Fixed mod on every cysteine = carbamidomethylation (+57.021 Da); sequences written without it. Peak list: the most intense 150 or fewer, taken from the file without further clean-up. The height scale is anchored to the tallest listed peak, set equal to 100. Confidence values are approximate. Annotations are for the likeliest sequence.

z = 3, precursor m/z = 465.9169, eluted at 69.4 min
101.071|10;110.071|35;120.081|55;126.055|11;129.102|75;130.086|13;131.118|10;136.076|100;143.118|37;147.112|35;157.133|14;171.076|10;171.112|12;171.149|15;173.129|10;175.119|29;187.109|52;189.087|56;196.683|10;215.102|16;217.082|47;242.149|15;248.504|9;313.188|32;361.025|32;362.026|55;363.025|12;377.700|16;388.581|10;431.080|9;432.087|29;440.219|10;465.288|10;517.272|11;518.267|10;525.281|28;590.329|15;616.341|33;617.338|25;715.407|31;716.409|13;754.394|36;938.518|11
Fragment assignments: 101.07: immonium Q, 110.07: immonium H, 175.12: y1, 189.09: a2, 217.08: b2, 313.19: int(IQA), 377.70: y6(2+), 518.27: y4, 525.28: y9-17(2+), 590.33: y10(2+), 754.39: y6, 938.52: y8
Proposed sequence: SEIQAIHVTNQR, strong, 90%
Modifications: none
Chemical formula: C58H98N20O20
Calculated monoisotopic mass: 1394.7266 Da
Explained intensity: 29%
Bond coverage: 5 of 11
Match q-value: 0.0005
From protein: ER membrane protein complex subunit 1 (emc-1, H2L0C0)
Organism: Caenorhabditis elegans
Observed mass: 1394.729 Da
Order not shown by the fragments: S1-E2, I3-Q4, A5-I6, H7-V8, T9-Q11

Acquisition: Source organism: Caenorhabditis elegans. Sample details: material: whole animals, neuronal proteins labelled by TurboID; genotype: pan-neuronal pkc-1(A160E) gain of function; pan-neuronal TurboID; time: young adult; extract: streptavidin-enriched proteins, total peptides. Proteolytic enzyme: trypsin. Note that the data were acquired on Q Exactive HF with HCD fragmentation.